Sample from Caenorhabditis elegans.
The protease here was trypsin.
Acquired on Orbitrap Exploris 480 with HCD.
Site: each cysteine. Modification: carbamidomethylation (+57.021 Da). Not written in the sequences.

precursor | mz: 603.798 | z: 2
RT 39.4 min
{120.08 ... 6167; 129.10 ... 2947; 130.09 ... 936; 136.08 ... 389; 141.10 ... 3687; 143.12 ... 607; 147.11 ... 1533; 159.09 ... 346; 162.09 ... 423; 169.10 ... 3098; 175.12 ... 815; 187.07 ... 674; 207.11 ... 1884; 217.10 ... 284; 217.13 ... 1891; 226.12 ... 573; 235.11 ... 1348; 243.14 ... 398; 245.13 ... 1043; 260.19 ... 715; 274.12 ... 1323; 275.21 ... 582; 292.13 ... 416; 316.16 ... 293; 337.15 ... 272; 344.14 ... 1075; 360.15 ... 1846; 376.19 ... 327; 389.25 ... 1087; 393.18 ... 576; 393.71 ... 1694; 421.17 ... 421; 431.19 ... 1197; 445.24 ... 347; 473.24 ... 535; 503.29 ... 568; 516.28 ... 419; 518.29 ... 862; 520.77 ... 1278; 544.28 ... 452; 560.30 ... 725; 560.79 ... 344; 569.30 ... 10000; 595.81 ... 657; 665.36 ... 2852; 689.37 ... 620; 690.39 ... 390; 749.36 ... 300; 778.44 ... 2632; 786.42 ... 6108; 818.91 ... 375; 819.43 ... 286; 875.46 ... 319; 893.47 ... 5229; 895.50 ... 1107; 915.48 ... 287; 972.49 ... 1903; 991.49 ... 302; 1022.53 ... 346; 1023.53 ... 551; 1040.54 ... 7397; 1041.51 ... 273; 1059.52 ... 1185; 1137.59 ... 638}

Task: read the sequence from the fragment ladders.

Precursor m/z = 603.798, charge = 2+, neutral mass = 1205.581 Da.

y series read C-terminus first; origin at water plus a proton (19.018):
y1 175.12: +156.10 = R
y3 389.25: +214.13 = a mass that would fit L/I + T
y4 503.29: +114.04 = N
y5 689.37: +186.08 = W
y6 786.42: +97.05 = P
y7 915.48: +129.06 = E
y8 972.49: +57.01 = G
y9 1059.52: +87.03 = S
Spacing between the final y ion and MH+: 147.07 = F

b ladder, read from the N-terminal end, beginning with a proton (1.007):
b2 235.11: +234.10 = a mass that would fit A + Y, or F + S, or H + P
b3 292.13: +57.02 = G
b4 421.17: +129.04 = E

Result: FSGEPWN[214.13]R, incomplete where a mass is shown.

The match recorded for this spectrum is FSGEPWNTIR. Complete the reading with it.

Gap 214.13 -> TI (214.132)
Calculated mass 1205.583 Da; observed 1205.581 Da.

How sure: almost certain, 99%
Marked peaks: [(120.08, "imm. F"), (159.09, "imm. W"), (175.12, "y1"), (207.11, "a2"), (217.10, "b2-H2O"), (235.11, "b2"), (274.12, "b3-H2O"), (292.13, "b3"), (389.25, "y3"), (393.18, "a4"), (393.71, "y6^2"), (421.17, "b4"), (503.29, "y4"), (689.37, "y5"), (786.42, "y6"), (915.48, "y7"), (972.49, "y8"), (1041.51, "y9-H2O"), (1059.52, "y9")]